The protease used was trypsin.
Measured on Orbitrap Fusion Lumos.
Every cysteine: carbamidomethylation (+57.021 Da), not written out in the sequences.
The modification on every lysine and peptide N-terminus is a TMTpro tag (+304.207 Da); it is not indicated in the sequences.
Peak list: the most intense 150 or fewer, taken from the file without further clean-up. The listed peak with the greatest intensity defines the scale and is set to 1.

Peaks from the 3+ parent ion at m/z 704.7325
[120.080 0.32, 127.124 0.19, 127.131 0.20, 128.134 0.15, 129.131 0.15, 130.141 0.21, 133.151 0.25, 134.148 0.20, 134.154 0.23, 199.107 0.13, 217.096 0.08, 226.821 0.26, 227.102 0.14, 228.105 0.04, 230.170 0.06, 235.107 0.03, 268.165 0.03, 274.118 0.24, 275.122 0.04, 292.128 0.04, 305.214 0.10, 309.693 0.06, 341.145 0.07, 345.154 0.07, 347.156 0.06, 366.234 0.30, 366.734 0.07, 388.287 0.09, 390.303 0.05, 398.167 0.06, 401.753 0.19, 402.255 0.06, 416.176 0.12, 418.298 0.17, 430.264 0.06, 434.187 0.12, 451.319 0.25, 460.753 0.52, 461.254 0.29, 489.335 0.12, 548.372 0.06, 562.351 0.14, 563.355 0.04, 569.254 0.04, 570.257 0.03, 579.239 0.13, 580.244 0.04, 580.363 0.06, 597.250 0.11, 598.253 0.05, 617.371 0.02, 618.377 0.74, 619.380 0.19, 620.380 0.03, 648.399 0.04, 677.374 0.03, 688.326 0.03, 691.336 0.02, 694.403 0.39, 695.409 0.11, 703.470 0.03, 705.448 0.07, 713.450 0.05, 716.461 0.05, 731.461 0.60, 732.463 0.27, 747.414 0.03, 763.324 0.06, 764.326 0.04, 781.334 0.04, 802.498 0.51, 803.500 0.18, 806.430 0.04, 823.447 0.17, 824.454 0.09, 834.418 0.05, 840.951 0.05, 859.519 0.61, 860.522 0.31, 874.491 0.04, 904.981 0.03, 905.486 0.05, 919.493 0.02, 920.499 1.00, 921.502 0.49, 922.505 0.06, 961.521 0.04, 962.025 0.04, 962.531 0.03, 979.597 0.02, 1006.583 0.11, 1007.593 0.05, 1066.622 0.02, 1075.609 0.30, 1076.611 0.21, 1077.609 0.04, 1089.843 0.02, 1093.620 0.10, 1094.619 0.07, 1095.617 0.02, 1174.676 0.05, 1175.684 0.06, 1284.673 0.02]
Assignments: y1 +K (451.319); y2 +T[Formyl] (580.363); y3 +N (694.403); y4 +E (823.447); y5 +P (920.499); y5 2+ (460.753); b1 +I (418.298); b2 +A (489.335); b3 +E (618.377); b4 +L (731.461); b5 +A (802.498); b6 +G (859.519); b7 +F (1006.583); b8 +S (1093.620); y2-H2O (562.351); y3-NH3 (677.374); b4-H2O (713.450); b8-H2O (1075.609); b9-H2O (1174.676); a1 (390.303); a4 (703.470); PE-CO internal (199.107); FS-H2O internal (217.096); PE internal (227.102); FS internal (235.107); GFS-H2O internal (274.118); GFS internal (292.128); PEN internal (341.145); immonium F (120.080); whole tag (305.214); tag reporter (127.124); tag reporter (127.131); tag reporter (128.134); tag reporter (129.131); tag reporter (130.141); tag reporter (133.151); tag reporter (134.148); tag reporter (134.154); PE internal 13C (228.105); GFS-H2O internal 13C (275.122); y5 2+ 13C (461.254); y2-H2O 13C (563.355); b3 13C (619.380); b3 13C2 (620.380); y3 13C (695.409); b4 13C (732.463); b5 13C (803.500); y4 13C (824.454); b6 13C (860.522); y5 13C (921.502); y5 13C2 (922.505); b7 13C (1007.593); b8-H2O 13C (1076.611); b8-H2O 13C2 (1077.609); b8 13C (1094.619); b8 13C2 (1095.617); b9-H2O 13C (1175.684)
Interpretation: IAELAGFSVPENT[Formyl]K
Probability: 90%
Mods: formylation on T13; Theoretical neutral mass: 2111.1760 Da; Explained intensity: 80%